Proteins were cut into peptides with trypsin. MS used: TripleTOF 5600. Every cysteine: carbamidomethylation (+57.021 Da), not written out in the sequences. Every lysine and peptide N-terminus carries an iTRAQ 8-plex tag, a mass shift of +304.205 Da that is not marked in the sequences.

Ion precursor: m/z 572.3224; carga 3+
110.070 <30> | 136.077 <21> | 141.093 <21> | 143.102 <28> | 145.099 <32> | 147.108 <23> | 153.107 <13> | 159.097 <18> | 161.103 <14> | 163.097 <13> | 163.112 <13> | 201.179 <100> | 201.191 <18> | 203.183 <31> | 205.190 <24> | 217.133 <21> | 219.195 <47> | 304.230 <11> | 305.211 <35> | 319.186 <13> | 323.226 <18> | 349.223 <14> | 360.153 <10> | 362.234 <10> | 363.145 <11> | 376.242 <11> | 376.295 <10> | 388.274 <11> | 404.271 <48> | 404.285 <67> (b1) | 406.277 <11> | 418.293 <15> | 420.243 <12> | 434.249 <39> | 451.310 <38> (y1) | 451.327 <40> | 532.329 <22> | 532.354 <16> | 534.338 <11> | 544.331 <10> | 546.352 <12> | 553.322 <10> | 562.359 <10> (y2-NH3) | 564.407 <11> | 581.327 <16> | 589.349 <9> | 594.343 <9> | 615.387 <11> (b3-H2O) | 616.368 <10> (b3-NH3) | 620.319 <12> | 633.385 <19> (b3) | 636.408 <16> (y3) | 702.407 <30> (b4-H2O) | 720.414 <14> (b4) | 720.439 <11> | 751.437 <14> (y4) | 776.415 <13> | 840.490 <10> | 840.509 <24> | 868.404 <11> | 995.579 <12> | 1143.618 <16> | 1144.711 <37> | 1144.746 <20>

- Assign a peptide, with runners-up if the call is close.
  VQTSPFDGQK (99%)

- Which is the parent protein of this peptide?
  phosphoglucomutase (alpha-D-glucose-1,6-bisphosphate-dependent) (Ahy_A05g022320, A0A444Z2W0), residues 9 to 18.

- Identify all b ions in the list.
  b1, b3 and b4.

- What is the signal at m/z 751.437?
  The peak at m/z 751.437 is the ion y4, which here means the last 4 residues (DGQK), charge 1+.

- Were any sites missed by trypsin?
  No missed sites.